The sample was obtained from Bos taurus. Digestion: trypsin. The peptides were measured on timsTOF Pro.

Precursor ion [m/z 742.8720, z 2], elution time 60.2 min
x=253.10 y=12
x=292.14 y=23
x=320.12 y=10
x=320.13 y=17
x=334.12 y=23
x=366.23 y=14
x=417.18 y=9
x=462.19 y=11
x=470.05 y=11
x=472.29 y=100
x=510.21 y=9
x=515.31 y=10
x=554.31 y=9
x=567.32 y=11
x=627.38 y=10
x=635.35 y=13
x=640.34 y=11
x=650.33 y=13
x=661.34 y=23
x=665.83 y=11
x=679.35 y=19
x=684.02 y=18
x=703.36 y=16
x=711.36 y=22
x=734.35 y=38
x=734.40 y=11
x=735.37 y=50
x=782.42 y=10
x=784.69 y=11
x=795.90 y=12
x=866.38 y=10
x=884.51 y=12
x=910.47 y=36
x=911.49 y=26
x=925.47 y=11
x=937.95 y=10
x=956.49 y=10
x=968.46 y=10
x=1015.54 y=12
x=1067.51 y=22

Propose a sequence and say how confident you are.
#1 WM[Oxidation]QLGAFYPLSR, probability 0.98

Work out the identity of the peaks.
334.12 b2, 462.19 b3, 472.29 y4, 567.32 y10-H2O^2+, 635.35 y5, 734.35 prec-NH3^2+, 782.42 y6, 910.47 y8